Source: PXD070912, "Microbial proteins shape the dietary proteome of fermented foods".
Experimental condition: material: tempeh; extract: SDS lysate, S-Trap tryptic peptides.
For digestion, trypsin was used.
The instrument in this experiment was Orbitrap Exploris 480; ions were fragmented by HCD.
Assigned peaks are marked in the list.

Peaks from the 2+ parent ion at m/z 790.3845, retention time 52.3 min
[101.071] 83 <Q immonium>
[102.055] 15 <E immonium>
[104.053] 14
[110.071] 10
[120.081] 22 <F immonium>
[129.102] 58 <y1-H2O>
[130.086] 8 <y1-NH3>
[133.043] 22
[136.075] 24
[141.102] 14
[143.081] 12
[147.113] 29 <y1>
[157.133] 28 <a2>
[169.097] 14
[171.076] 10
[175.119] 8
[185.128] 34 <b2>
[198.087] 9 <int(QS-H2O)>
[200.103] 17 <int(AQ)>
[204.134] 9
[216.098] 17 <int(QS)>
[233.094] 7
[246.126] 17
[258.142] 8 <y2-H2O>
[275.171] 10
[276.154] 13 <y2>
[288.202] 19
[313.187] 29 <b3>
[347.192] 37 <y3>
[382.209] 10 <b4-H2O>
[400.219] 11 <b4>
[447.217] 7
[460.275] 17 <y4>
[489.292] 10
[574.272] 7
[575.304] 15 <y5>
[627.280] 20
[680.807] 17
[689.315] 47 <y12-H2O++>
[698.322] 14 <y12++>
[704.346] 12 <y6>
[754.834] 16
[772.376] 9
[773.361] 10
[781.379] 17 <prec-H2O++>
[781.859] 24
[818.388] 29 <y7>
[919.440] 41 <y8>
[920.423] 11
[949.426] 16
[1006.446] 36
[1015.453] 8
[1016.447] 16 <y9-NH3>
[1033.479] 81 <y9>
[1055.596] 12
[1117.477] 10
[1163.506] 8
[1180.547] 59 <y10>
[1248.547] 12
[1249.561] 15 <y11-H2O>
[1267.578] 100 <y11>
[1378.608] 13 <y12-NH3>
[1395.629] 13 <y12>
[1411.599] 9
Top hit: LAQSFNTNEDIAEK (0.99)
Modified residues: none; Elemental formula: C67H106N18O26; Calculated monoisotopic mass: 1578.7526 Da; Explained intensity: 68%; Cleavages seen: 12 of 13; Observed mass: 1578.754 Da; Peptide ends: one end was not made by the enzyme; Order not shown by the fragments: L1-A2